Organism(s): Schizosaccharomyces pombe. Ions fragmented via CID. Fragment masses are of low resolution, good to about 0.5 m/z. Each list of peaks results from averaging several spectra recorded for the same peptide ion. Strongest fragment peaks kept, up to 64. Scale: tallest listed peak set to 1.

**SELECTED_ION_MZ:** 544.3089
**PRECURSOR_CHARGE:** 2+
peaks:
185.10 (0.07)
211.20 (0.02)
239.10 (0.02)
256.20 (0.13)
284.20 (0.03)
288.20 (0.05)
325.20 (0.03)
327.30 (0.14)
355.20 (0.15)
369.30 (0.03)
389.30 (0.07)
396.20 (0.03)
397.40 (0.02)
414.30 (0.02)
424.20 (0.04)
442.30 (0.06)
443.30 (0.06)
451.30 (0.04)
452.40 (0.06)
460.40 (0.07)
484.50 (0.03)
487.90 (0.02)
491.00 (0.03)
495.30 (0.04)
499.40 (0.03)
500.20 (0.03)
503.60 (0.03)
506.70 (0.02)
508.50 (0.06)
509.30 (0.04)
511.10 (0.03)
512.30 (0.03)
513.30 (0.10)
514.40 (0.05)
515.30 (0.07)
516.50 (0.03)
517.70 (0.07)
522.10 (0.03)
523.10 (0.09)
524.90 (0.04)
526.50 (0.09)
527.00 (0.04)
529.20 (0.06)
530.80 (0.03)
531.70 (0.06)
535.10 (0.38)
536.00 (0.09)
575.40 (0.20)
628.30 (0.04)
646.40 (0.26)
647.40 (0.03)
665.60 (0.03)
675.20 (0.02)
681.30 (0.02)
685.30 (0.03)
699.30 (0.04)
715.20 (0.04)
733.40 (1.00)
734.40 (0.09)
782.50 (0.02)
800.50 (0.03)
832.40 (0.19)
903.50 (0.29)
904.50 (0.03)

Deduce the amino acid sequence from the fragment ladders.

Taking the precursor at m/z 544.3089 with its charge of 2+, we get a neutral mass of 1086.603 Da.

y ladder as read from the C-terminus, with water plus a proton (19.018) as the base:
y2 288.20: +269.18 = a gap (could be L/I + R, in either order)
y3 389.30: +101.10 = T
y4 460.40: +71.10 = A
y5 575.40: +115.00 = D
y6 646.40: +71.00 = A
y7 733.40: +87.00 = S
y8 832.40: +99.00 = V
y9 903.50: +71.10 = A
Whole peptide (MH+) minus the last y ion: 184.11 = a gap (could be A + L/I, or P + S, in either order)

b ions read from the N-terminal end; the starting point is a proton (1.007):
b2 185.10: +184.09 = a gap (could be A + L/I, or P + S, in either order)
b3 256.20: +71.10 = A
b4 355.20: +99.00 = V
b6 513.30: +158.10 = a gap (could be A + S, or G + T, in either order)
b? 699.30: +186.00 = a gap (could be W, or A + D, or E + G, or S + V, in either order)
b? 800.50: +101.20 = T
MH+ less water exceeds the last b ion by 269.10, corresponding to a gap (could be L/I + R, in either order)

Result: [184.09]AVSADAT[269.18], incomplete where a mass is shown.

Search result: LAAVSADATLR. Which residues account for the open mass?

184.09: LA, 184.121 by calculation
269.18: LR, 269.185 by calculation
The peptide's calculated mass is 1086.603 Da.

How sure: 99%
Marked peaks:
185.10  b2
256.20  b3
288.20  y2
327.30  a4
355.20  b4
389.30  y3
414.30  a5
424.20  b5-H2O
460.40  y4
495.30  b6-H2O
513.30  b6
535.10  parent-H2O++
575.40  y5
646.40  y6
647.40  y6 13C
681.30  b8-H2O
699.30  b8
733.40  y7
734.40  y7 13C
782.50  b9-H2O
800.50  b9
832.40  y8
903.50  y9
904.50  y9 13C